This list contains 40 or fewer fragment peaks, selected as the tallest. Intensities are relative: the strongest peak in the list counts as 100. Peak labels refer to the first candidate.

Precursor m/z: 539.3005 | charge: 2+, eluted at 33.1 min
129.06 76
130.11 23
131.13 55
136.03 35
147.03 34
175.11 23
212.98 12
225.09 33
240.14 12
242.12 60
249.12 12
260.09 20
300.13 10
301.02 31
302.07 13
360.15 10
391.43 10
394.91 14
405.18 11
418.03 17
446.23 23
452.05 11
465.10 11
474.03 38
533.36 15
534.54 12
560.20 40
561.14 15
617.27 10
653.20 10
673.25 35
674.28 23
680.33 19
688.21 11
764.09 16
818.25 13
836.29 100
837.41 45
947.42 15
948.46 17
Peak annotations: 147.03 y1 +K; 260.09 y2 +I; 446.23 y4 +GE; 560.20 y5 +N; 673.25 y6 +I; 836.29 y7 +Y; 405.18 b3 +LQY; 818.25 b7; 129.06 y1-H2O; 947.42 y8-NH3; 225.09 b2-NH3; 242.12 b2 or y2-H2O; 136.03 imm Y; 561.14 y5 13C; 837.41 y7 13C
Best hit: LQYINGEIK 99%
Mods: none
Monoisotopic mass: 1076.5866 Da
Precursor mass error: -0.2 ppm
Intensity explained: 56%
Order not shown by the fragments: L1-Q2, G6-E7

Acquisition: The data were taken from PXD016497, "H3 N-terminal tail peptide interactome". Sample from Xenopus laevis. The sample: material: egg extract; extract: biotinylated H3.3 N-terminal tail peptide pull-down, streptavidin beads. The protease used was trypsin. For these measurements the instrument was Orbitrap Fusion and fragmentation was done by HCD. Expect fragment mass errors of up to 0.5 m/z.